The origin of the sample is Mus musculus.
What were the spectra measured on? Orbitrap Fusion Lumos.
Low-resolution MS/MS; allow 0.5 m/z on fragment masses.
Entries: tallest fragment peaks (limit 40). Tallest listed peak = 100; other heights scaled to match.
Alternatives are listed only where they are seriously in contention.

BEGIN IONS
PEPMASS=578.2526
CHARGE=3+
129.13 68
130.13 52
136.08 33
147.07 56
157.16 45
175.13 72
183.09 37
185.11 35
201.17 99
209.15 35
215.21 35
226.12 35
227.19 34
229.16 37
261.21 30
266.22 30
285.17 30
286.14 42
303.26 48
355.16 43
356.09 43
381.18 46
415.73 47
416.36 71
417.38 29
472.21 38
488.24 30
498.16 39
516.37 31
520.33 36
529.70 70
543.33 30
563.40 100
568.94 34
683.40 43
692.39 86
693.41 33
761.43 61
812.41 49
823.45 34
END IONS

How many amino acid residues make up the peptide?
It contains 13 residues.

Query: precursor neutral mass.
1731.736 Da, the result of (m/z minus 1.00728) times 3.

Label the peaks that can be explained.
175.13: y1 +R; 303.26: y2 +Q; 416.36: y3 +I; 563.40: y4 +F; 692.39: y5 +E; 823.45: y6 +M; 226.12: b2 +KP; 157.16: y1-H2O; 285.17: y2-H2O; 683.40: b6-H3PO4; 693.41: y5 M+1

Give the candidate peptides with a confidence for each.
{"KPMS[+79.9663]QEEMEFIQR": "confident, 99%"}

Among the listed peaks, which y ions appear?
y1, y2, y3, y4, y5 and y6.

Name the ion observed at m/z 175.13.
The identity of the m/z 175.13 peak is y1: the last residue (R), charge 1+.

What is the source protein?
Alpha-ketoglutarate dehydrogenase component 4 (Kgd4, Q9CQX8), residues 86 to 98.